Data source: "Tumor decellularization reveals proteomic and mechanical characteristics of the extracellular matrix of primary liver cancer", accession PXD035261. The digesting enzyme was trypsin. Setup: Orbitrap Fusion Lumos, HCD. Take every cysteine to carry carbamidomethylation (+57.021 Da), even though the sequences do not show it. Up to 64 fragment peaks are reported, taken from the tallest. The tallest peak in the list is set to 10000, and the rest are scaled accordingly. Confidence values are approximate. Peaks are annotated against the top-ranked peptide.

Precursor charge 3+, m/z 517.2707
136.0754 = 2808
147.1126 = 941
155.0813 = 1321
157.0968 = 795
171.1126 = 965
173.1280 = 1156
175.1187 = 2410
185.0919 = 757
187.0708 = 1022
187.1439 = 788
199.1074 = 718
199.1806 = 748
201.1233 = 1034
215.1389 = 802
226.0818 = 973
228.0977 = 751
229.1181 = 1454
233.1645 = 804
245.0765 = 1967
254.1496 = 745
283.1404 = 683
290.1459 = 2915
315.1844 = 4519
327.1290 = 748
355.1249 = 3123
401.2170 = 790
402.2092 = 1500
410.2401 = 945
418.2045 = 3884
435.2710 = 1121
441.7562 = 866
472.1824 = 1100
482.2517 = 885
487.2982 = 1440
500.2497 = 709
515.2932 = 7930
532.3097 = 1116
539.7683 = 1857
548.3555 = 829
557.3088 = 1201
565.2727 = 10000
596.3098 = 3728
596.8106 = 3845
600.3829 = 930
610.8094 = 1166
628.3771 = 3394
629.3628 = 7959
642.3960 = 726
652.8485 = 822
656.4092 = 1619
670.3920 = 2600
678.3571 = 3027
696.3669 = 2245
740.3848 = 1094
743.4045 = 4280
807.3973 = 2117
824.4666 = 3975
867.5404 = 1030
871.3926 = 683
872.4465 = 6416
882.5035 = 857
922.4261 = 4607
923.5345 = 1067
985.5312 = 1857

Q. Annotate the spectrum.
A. [(175.1187, "y1"), (290.1459, "y2"), (418.2045, "y3"), (565.2727, "y4"), (283.1404, "y4^2+"), (678.3571, "y5"), (807.3973, "y6"), (922.4261, "y7"), (402.2092, "b4"), (515.2932, "b5"), (628.3771, "b6"), (743.4045, "b7"), (872.4465, "b8"), (985.5312, "b9"), (487.2982, "a5"), (600.3829, "a6"), (173.1280, "internal-SI-CO"), (201.1233, "internal-SI"), (229.1181, "internal-ID"), (245.0765, "internal-DE")]

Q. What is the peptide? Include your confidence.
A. RASSIIDELFQDR
Certainty: high, 99%